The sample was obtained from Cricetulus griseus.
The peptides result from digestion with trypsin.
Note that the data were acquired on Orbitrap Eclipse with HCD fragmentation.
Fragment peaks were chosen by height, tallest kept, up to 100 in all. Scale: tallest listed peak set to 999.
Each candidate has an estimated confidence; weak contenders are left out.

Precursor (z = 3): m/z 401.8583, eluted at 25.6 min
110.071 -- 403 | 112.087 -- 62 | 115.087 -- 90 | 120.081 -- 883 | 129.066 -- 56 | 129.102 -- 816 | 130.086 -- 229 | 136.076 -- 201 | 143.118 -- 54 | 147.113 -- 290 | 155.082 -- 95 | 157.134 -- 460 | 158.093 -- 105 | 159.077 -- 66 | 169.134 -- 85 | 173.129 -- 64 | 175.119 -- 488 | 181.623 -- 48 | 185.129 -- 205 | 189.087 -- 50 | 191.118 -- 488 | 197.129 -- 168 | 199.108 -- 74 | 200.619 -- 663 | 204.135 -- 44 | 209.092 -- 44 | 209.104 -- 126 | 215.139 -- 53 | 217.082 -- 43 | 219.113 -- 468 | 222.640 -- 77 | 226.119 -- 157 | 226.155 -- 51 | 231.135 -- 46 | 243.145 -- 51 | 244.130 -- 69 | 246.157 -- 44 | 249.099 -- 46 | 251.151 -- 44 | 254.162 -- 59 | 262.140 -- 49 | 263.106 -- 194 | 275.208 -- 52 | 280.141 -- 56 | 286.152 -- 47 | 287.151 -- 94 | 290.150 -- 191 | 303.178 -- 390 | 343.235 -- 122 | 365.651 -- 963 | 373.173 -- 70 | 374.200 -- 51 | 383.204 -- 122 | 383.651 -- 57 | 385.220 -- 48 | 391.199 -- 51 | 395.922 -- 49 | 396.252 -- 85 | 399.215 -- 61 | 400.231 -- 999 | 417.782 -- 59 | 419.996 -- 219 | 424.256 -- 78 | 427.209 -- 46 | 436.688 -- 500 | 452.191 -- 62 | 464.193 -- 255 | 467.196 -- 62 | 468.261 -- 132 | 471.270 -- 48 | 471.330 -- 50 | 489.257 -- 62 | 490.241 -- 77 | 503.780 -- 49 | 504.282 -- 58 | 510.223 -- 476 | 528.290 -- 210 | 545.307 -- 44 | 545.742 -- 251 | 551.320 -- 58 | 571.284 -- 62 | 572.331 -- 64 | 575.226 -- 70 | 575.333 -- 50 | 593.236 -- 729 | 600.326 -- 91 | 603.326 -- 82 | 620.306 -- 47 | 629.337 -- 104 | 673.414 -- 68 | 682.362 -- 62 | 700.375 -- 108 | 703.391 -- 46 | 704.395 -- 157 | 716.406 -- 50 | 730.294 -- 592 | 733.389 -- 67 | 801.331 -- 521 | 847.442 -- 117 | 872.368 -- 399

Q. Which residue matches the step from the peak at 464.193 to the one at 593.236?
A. The step is 129.043; glutamate (E) has residue mass 129.043 and matches it.

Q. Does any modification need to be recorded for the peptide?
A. Yes, the peptide bears carbamidomethylation on C8.

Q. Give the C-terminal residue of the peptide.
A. That is arginine (R).

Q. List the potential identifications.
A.
1. LAFAAHEC(+57.02)ER: 99%

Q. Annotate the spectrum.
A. 110.071 H immonium, 112.087 R-NH3 immonium, 120.081 F immonium, 157.134 a(2), 158.093 y(1)-NH3, 175.119 y(1), 185.129 b(2), 191.118 int. AF-CO, 209.104 int. AH, 219.113 int. AF, 280.141 int. AAH, 286.152 y(2)-H2O, 290.150 int. AFA, 365.651 y(5)^2, 385.220 b(4)-H2O, 427.209 int. FAAH, 436.688 y(7)^2, 464.193 y(3), 510.223 y(8)^2, 545.742 y(9)^2, 575.226 y(4)-H2O, 593.236 y(4), 730.294 y(5), 801.331 y(6), 872.368 y(7)
Looks chimeric with: IDKFATGAPGAR (3+, m/z 401.89): 246.157 y(2), 303.178 y(3), 400.231 y(4), 471.270 y(5), 504.282 b(4), 528.290 y(6), 629.337 y(7), 700.375 y(8), 733.389 b(7), 847.442 y(9)